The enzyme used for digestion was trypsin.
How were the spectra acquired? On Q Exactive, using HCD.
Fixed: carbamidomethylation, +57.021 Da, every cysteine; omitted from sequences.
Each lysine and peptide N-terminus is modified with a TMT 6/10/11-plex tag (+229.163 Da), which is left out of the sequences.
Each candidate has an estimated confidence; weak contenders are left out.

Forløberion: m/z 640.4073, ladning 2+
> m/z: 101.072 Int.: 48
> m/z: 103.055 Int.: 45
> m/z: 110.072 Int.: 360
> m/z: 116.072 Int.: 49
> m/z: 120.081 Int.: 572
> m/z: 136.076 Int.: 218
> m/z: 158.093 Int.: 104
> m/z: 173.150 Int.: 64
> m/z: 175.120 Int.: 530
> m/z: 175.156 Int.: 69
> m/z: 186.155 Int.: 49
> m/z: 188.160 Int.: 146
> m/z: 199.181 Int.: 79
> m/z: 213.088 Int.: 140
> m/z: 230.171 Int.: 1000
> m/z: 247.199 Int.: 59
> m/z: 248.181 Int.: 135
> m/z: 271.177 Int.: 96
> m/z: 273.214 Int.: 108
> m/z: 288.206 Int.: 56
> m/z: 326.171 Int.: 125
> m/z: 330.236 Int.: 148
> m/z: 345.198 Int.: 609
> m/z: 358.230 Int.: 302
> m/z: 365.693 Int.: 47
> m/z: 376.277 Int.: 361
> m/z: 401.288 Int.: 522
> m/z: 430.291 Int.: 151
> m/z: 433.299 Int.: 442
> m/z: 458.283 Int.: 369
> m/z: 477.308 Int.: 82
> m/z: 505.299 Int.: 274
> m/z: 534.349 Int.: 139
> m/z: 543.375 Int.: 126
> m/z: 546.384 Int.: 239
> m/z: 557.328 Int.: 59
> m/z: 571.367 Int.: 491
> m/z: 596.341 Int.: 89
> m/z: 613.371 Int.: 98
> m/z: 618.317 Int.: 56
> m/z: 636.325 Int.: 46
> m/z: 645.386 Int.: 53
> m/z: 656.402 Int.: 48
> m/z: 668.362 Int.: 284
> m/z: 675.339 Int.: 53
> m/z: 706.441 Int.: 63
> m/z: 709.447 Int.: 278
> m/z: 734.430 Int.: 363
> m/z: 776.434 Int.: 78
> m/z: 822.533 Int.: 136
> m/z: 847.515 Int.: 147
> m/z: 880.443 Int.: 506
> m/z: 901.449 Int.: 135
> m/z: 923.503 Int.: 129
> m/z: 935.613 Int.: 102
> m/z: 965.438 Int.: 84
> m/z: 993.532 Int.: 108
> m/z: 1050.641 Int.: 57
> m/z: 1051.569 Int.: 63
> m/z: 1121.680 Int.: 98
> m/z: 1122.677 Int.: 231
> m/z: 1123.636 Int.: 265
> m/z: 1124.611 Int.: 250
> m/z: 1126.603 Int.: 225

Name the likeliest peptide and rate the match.
DLLYIGK
Certainty: 0.99

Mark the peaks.
230.171 is whole tag, 345.198 is b1, 571.367 is b3, 433.299 is y2, 458.283 is b2, 734.430 is b4, 376.277 is y1, 709.447 is y4, 546.384 is y3, 136.076 is immonium Y, 430.291 is a2, 847.515 is b5, 822.533 is y5, 543.375 is a3, 935.613 is y6, 706.441 is a4
Another precursor seems to contribute: QFYPDLIR, charge 2, m/z 640.86; its peaks: 175.120 is y1, 288.206 is y2, 401.288 is y3, 505.299 is b2, 613.371 is y5, 668.362 is b3, 776.434 is y6, 880.443 is b5, 923.503 is y7, 993.532 is b6